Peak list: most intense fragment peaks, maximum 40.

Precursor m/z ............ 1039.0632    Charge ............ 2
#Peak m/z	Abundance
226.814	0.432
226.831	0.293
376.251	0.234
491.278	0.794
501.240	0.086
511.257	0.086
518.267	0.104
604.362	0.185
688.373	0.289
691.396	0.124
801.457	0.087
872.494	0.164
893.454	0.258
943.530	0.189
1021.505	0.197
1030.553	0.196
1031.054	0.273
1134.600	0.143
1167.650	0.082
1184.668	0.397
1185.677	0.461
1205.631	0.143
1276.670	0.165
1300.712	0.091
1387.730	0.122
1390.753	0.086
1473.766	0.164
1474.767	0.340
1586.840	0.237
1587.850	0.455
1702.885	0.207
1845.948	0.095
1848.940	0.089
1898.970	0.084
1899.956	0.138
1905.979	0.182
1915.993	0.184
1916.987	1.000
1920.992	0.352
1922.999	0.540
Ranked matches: {"[TMTpro]-ADISSDQIAAIGITNQR": 0.99}
Chemical formula: C81[13C]7H150N24[15N]2O31 | Calculated mass: 2076.1136 Da | Precursor error: -0.8 ppm | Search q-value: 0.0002
Ion assignments:
376.251: b1
491.278: b2
501.240: y4-17
518.267: y4
604.362: b3
688.373: y6
691.396: b4
801.457: y7
872.494: y8
893.454: b6
943.530: y9
1021.505: b7
1030.553: p-17^2
1031.054: p-17^2+i
1134.600: b8
1167.650: y11-17
1184.668: y11
1185.677: y11+i
1205.631: b9
1276.670: b10
1473.766: y14
1586.840: y15

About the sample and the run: The sample was digested using trypsin. The instrument in this experiment was Orbitrap Fusion Lumos.